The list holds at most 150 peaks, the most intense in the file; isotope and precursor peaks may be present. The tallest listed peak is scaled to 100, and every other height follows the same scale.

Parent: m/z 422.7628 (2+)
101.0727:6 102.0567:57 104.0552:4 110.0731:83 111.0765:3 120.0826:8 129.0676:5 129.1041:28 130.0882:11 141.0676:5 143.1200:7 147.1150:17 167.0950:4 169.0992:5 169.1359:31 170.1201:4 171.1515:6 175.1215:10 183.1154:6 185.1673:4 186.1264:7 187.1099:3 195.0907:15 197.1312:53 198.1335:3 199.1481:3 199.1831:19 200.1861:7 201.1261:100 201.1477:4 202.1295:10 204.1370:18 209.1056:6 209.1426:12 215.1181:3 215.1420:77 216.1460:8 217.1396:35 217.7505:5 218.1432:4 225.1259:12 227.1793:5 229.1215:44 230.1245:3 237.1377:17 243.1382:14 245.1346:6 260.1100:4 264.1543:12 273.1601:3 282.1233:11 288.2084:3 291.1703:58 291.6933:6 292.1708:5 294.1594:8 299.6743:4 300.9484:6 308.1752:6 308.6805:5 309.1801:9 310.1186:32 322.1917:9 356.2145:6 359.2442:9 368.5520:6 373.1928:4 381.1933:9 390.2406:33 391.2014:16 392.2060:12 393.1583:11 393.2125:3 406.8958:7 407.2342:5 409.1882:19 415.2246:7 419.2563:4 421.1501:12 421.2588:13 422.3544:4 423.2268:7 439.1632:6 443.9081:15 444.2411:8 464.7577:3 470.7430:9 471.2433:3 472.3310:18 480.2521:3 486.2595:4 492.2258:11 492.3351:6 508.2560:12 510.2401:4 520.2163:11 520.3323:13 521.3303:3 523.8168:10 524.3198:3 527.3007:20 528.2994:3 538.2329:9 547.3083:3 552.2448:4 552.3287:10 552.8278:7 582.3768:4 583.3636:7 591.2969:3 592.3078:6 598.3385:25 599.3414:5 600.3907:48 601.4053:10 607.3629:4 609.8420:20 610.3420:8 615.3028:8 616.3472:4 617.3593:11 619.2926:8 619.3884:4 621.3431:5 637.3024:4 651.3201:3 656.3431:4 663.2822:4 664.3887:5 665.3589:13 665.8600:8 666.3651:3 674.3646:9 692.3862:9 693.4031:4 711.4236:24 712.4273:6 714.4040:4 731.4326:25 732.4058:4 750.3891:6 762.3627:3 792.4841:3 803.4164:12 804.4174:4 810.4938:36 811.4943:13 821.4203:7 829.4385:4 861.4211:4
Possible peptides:
- IMQIAIR - probable, 90%
Chemical formula: C37H69N11O9S
Theoretical neutral mass: 843.5000 Da
From protein: Cation:proton antiporter (RAK27_03795, A0AAW9JQL1)
Protein positions: 462-468
Organism: Carnobacterium maltaromaticum
Measured neutral mass: 843.511 Da
Fragment matches: 175.1215 [y1+], 288.2084 [y2+], 359.2442 [y3+], 472.3310 [y4+], 600.3907 [y5+], 731.4326 [y6+], 245.1346 [b2+], 373.1928 [b3+], 583.3636 [y5-NH3+], 714.4040 [y6-NH3+], 217.1396 [a2+], 101.0727 [immonium Q], 104.0552 [immonium M], 218.1432 [a2+ M+1]

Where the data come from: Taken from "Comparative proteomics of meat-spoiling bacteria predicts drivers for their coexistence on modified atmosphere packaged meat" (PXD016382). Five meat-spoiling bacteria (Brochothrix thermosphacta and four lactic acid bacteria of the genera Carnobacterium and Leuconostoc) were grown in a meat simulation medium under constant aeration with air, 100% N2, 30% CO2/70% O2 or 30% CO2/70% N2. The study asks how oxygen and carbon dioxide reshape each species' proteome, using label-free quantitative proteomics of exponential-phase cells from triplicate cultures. The sample: material: bacterial cells; medium: meat simulation medium; time: exponential growth phase. The digesting enzyme was trypsin. Measured on Q Exactive HF-X (HCD).